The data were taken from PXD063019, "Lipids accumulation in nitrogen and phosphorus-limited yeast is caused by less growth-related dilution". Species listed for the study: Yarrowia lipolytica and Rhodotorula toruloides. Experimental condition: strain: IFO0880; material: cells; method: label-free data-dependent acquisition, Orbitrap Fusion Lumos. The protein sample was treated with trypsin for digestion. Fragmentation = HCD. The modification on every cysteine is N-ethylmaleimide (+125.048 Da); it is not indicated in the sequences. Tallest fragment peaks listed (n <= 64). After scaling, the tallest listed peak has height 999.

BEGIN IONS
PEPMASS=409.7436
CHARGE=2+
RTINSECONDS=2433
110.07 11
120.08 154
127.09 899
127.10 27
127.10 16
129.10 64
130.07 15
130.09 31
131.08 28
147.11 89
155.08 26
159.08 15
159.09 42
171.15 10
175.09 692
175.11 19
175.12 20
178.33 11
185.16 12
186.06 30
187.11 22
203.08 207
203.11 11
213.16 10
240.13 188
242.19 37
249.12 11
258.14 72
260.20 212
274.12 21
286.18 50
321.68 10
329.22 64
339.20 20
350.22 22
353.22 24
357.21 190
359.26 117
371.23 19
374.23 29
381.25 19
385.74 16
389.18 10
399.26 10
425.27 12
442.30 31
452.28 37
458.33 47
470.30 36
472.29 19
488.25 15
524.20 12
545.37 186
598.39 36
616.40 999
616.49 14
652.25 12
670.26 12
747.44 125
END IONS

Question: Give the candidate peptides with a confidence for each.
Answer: AMASVVLK 0.99

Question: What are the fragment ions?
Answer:
mz,ion
616.40,y6
175.09,a2
260.20,y2
203.08,b2
357.21,internal ASVV
240.13,internal ASV-H2O
545.37,y5
747.44,y7
359.26,y3
147.11,y1
258.14,internal ASV
129.10,y1-H2O
286.18,internal SVV
458.33,y4
242.19,y2-H2O
598.39,y6-H2O
130.09,y1-NH3
374.23,y7(2+)
131.08,internal AS-CO
187.11,internal SV
274.12,b3
159.08,internal AS
185.16,internal VL-CO
213.16,internal VL
389.18,internal MASV
399.26,internal SVVL

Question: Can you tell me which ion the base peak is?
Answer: Ion y6 is the peak at m/z 616.40: the last 6 residues (ASVVLK), charge 1+.

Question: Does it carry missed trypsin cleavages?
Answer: Zero.

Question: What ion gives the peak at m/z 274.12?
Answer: m/z: 274.12 | Ion: b3 | Description: the first 3 residues (AMA), charge 1+